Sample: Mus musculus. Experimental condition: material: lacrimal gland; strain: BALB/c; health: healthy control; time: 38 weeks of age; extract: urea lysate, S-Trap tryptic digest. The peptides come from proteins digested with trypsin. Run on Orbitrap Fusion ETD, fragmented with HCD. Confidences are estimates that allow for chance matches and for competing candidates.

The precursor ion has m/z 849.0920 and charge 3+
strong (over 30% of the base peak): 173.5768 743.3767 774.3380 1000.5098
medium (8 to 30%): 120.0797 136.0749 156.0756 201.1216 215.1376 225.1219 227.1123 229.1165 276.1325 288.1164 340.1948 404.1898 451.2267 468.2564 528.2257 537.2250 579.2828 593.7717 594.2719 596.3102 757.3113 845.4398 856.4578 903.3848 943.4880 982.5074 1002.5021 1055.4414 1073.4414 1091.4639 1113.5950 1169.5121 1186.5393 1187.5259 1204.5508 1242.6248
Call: ADTMQNIESTIVELGSIFQQLAH (0.99)
Formula: C110H177N29O38S; Mass error: +0.5 ppm; Intensity explained: 72%; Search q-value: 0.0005; Precursor neutral mass: 2544.254 Da; Specificity: one end was not made by the enzyme; Stretches of unproven order: A1-T3, M4-I7, S9-T10
Assignments: 120.0797 F immonium, 156.0756 y1, 201.1216 internal SI, 215.1376 internal TI, 227.1123 y2, 229.1165 internal VE, 276.1325 internal FQ, 288.1164 b3, 340.1948 y3, 404.1898 internal FQQ, 451.2267 y4-NH3, 468.2564 y4, 579.2828 y5-NH3, 596.3102 y5, 743.3767 y6, 757.3113 b7-NH3, 774.3380 b7, 856.4578 y7, 903.3848 b8, 943.4880 y8, 982.5074 y9-H2O, 1000.5098 y9, 1073.4414 b10-H2O, 1091.4639 b10, 1113.5950 y10, 1186.5393 b11-H2O, 1187.5259 b11-NH3, 1204.5508 b11, 1242.6248 y11